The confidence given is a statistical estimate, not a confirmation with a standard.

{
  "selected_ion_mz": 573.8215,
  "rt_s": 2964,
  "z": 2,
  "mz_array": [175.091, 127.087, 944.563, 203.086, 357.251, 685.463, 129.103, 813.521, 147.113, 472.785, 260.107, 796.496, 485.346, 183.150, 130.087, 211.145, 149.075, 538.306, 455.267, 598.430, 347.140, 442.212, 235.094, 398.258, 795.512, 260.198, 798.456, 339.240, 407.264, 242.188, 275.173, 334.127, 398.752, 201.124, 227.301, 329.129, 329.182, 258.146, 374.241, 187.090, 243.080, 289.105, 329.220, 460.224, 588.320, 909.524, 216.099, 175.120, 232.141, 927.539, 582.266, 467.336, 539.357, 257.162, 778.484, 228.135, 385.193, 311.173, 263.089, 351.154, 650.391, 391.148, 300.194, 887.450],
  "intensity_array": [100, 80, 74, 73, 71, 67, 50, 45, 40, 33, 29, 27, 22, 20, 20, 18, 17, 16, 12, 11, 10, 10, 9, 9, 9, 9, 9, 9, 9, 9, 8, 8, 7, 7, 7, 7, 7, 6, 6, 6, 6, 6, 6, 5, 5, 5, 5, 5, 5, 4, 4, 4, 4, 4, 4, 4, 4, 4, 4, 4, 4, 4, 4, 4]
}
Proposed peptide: AMMQSLKPIK
Posterior probability: 0.99
Modified residues: none
Formula: C50H91N13O13S2
Precursor error: -1.4 ppm
Bonds covered: 9 of 9
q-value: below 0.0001
Order not shown by the fragments: none
Labelled peaks:
y1: 147.11
y2: 260.20
y3: 357.25
y4: 485.35
y5: 598.43
y6: 685.46
y7: 813.52
y7^2: 407.26
y8: 944.56
y8^2: 472.79
y9^2: 538.31
b2: 203.09
b3: 334.13
b8: 887.45
y1-18: 129.10
y1-17: 130.09
y2-18: 242.19
y3-18: 339.24
y4-18: 467.34
y7-18: 795.51
y7-17: 796.50
y7-18^2: 398.26
y7-17^2: 398.75
y8-17: 927.54
a2: 175.09
internal PI-28: 183.15
internal SL: 201.12
internal PI: 211.15
internal QS: 216.10
internal MM-28: 235.09
internal MQ: 260.11
internal MM: 263.09
internal QSL-18: 311.17
internal MQS-18: 329.13
internal QSL: 329.18
internal SLK: 329.22
internal MQS: 347.14
internal MMQ: 391.15
internal MQSL: 460.22

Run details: The sample material stems from Arabidopsis thaliana. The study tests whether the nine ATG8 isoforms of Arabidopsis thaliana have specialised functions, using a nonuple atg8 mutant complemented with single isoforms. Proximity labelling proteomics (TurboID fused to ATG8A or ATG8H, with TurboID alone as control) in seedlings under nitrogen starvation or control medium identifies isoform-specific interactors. The enzyme used for digestion was trypsin. Precursors were fragmented using HCD; instrument: Orbitrap Exploris 480.